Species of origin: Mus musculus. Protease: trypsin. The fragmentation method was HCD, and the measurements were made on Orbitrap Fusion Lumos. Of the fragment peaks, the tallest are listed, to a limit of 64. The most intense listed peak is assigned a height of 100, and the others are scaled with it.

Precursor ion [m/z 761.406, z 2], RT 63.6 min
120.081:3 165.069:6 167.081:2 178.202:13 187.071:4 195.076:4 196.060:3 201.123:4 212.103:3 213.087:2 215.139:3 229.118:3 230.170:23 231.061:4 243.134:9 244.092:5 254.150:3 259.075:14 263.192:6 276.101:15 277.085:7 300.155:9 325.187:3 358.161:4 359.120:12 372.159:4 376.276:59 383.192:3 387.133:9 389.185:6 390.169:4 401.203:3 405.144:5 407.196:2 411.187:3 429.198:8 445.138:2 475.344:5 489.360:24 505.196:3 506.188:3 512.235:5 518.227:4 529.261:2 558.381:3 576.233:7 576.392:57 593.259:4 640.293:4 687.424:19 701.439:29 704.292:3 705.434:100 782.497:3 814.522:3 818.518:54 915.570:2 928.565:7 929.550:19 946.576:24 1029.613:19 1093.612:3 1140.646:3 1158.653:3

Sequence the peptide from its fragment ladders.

The precursor at m/z 761.406 with charge 2+ has a neutral mass of 1520.797 Da.

With water plus a proton (19.018) as the starting point, the y ladder from the C-terminus reads:
y1 376.276: +357.258 = K(+229.16)
y2 489.360: +113.084 = L/I
y3 576.392: +87.032 = S
y4 705.434: +129.042 = E
y5 818.518: +113.084 = L/I
y6 946.576: +128.058 = Q
y7 1093.612: +147.036 = M(+15.99)
Step from the last y ion to MH+: 428.19 = a gap, left open

b series, read from the N-terminus, starting from a proton (1.007):
b? 187.071: +186.064 = a gap that could be W, or A + D, or E + G
b? 300.155: +113.084 = L/I
b? 429.198: +129.043 = E
b? 576.233: +147.035 = M(+15.99)
b? 704.292: +128.059 = Q

Combined: <186.064>LEM[+15.9949]QLESLK[+229.1629]. These steps give only the mass of each gap. Any L could be I.

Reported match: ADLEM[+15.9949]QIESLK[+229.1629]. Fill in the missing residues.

AD accounts for the 186.064 gap (calc. 186.064).
The peptide's calculated mass is 1520.796 Da.

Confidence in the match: 0.99
Labelled peaks: 376.276 [y1+], 489.360 [y2+], 576.392 [y3+], 705.434 [y4+], 818.518 [y5+], 946.576 [y6+], 1093.612 [y7+], 187.071 [b2+], 300.155 [b3+], 429.198 [b4+], 576.233 [b5+], 704.292 [b6+], 558.381 [y3-H2O+], 687.424 [y4-H2O+], 928.565 [y6-H2O+], 929.550 [y6-NH3+], 1029.613 [y7-CH4SO+], 1158.653 [y8-CH4SO+], 411.187 [b4-H2O+], 512.235 [b5-CH4SO+], 640.293 [b6-CH4SO+], 401.203 [a4+], 201.123 [SL internal], 215.139 [LE-CO internal], 229.118 [DL internal], 243.134 [LE internal], 259.075 [EM[+15.9949]-H2O internal], 276.101 [M[+15.9949]Q internal], 277.085 [EM[+15.9949] internal], 358.161 [DLE internal], 372.159 [LEM[+15.9949]-H2O internal], 387.133 [EM[+15.9949]Q-H2O internal], 389.185 [M[+15.9949]QI internal], 390.169 [LEM[+15.9949] internal], 405.144 [EM[+15.9949]Q internal], 505.196 [DLEM[+15.9949] internal], 518.227 [LEM[+15.9949]Q internal], 230.170 [intact tag]